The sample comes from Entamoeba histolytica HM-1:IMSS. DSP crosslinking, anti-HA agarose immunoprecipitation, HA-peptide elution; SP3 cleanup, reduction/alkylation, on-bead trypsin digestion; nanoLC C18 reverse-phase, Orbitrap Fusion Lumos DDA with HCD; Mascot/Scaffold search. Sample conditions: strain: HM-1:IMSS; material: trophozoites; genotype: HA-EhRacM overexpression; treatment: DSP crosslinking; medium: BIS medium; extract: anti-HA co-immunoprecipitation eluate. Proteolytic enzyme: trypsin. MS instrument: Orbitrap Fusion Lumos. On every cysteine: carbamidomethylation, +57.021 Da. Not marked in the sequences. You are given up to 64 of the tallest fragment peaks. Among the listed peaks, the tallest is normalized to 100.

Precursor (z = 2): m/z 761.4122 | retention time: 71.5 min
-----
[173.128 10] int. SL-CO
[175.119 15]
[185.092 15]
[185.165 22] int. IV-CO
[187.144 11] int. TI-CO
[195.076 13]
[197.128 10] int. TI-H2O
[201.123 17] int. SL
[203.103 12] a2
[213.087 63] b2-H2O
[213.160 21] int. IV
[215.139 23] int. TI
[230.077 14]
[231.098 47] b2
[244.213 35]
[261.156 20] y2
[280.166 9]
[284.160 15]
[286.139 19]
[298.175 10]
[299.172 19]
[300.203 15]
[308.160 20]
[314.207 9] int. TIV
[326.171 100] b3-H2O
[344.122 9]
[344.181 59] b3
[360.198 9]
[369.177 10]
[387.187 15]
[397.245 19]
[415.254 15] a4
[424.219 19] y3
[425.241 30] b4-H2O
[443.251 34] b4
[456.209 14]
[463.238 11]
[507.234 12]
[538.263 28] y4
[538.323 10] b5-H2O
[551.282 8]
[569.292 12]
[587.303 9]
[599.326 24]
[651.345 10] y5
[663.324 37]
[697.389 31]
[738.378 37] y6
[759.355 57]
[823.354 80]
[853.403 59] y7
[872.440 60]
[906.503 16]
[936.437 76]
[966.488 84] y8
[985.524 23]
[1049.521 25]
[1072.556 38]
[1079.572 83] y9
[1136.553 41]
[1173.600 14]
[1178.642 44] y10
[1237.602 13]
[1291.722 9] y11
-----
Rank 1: ETIVILDSLNYNK
How sure: high
Formula: C68H112N16O23
Calculated mass: 1520.8086 Da
Mass error: +0.8 ppm
Matched intensity: 51%
Bonds covered: 10 of 12
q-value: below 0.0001
Protein: Toxin resistance protein, putative (EHI_012570, C4LTP3)
Protein positions: 74-86
Organism: Entamoeba histolytica
Neutral mass: 1520.810 Da
Residues whose order the peaks leave open: E1-T2, N12-K13
Likely interfering peptide: GDLTSLLCGVM(+15.99)ANR (2+), giving y1 175.12, b3 286.14, y3 360.20, b4 387.19, y4 507.23, b6 587.30, y6 663.32, y7 823.35, y8 936.44, y9 1049.52, y10 1136.55, y11 1237.60